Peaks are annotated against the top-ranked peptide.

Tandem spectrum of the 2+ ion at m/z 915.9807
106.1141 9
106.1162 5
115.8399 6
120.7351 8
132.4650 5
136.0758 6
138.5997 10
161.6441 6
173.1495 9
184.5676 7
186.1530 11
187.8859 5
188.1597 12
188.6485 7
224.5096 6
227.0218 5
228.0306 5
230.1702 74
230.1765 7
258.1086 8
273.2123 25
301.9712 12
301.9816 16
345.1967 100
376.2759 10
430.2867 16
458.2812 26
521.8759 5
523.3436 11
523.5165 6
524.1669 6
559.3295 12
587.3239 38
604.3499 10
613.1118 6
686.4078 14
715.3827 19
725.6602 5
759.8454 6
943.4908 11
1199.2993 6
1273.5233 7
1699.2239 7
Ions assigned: b1 at 345.1967 | whole tag at 230.1702 | b3 at 587.3239 | b2 at 458.2812 | b4 at 715.3827 | a2 at 430.2867 | y3 at 686.4078 | a3 at 559.3295 | b6 at 943.4908 | y2 at 523.3436 | y1 at 376.2759 | internal-EQ at 258.1086 | Imm-Y at 136.0758
Best candidate: [+229.1629]-DIEQLDSDYFK[+229.1629] (prob. 0.99)
Formula: C77[13C]8H129N15[15N]2O27 | Monoisotopic mass: 1829.9453 Da | Precursor mass error: +0.8 ppm | Matched intensity: 59% | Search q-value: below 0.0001 | Observed mass: 1829.947 Da | Order taken from the database: L5-D6, S7-D8

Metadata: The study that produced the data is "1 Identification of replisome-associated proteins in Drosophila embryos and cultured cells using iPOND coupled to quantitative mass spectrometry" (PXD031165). The sample is from Drosophila melanogaster. iPOND (isolation of proteins on nascent DNA) coupled to TMT quantitative proteomics was used to identify replication fork-associated proteins in post-MZT Drosophila embryos and cultured S2 cells. EdU pulse-labelled samples were compared with thymidine chase controls across biological replicates multiplexed in one TMT experiment per system. Recorded for this sample: material: whole embryos; time: 3-5 h after egg laying (post-MZT); extract: iPOND streptavidin pull-down of EdU-labelled nascent chromatin; multiplexed conditions: EdU pulse and thymidine chase replicates. Proteins were proteolysed with trypsin. Method used for fragmentation: HCD.